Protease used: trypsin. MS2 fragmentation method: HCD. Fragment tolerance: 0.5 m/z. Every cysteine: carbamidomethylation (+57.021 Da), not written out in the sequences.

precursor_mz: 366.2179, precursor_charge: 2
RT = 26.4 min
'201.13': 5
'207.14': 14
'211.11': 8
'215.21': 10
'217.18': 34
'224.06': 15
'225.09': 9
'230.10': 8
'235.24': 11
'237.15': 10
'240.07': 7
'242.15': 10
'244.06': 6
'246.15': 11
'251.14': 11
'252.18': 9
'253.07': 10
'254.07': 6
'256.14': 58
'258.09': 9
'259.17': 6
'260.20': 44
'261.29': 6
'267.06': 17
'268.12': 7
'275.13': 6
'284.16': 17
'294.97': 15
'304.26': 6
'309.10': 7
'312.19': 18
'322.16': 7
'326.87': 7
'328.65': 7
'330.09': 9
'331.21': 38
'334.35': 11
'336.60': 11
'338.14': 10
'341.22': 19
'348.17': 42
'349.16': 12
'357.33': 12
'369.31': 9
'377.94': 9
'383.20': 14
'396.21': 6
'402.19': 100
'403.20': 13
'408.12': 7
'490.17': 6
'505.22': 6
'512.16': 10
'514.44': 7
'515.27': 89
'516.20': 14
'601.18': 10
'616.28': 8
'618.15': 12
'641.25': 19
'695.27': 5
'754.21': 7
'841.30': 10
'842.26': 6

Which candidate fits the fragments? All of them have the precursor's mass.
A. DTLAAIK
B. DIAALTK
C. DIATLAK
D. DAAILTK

A fits best. b and y ions matched in the spectrum: 9 for A, 3 for B, 5 for C and 3 for D.

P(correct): 0.98
Marked peaks: 402.19 y4, 515.27 y5, 260.20 y2, 331.21 y3, 217.18 b2, 312.19 b3-18, 516.20 y5 13C, 383.20 b4-18, 403.20 y4 13C, 357.33 parent-18^2, 242.15 y2-18, 330.09 b3, 616.28 y6